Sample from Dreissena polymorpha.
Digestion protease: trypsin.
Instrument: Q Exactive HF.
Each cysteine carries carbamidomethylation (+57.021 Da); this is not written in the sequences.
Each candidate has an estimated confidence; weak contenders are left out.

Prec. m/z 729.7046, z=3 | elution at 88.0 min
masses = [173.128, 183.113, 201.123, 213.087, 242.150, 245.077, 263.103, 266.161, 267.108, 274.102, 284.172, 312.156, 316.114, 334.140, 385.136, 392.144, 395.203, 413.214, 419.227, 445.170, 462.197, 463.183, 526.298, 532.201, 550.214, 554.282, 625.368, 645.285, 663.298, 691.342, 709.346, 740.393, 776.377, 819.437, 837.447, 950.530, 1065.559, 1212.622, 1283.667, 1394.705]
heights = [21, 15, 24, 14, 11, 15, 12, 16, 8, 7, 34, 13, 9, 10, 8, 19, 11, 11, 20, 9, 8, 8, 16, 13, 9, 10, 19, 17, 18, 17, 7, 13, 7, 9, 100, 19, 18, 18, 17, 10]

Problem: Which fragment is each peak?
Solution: 173.128 a2; 183.113 b2-H2O; 201.123 b2; 213.087 PD internal; 242.150 IQ internal; 245.077 DE internal; 263.103 FD internal; 266.161 y2-H2O; 267.108 EH internal; 274.102 SAD internal; 284.172 y2; 312.156 PDV internal; 316.114 ADE internal; 334.140 AFD internal; 392.144 DEF internal; 395.203 y3-H2O; 413.214 y3; 419.227 y7++; 462.197 QAFD internal; 463.183 ADEF internal; 526.298 y4; 554.282 PDVLE internal; 625.368 y5; 645.285 b6-H2O; 663.298 b6; 691.342 PDVLEH internal; 740.393 y6; 776.377 b7; 819.437 y7-H2O; 837.447 y7; 950.530 y8; 1065.559 y9; 1212.622 y10; 1283.667 y11; 1394.705 y12-NH3

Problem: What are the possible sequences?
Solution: LSADEFIQAFDIPDVLEHK
Match confidence: 0.99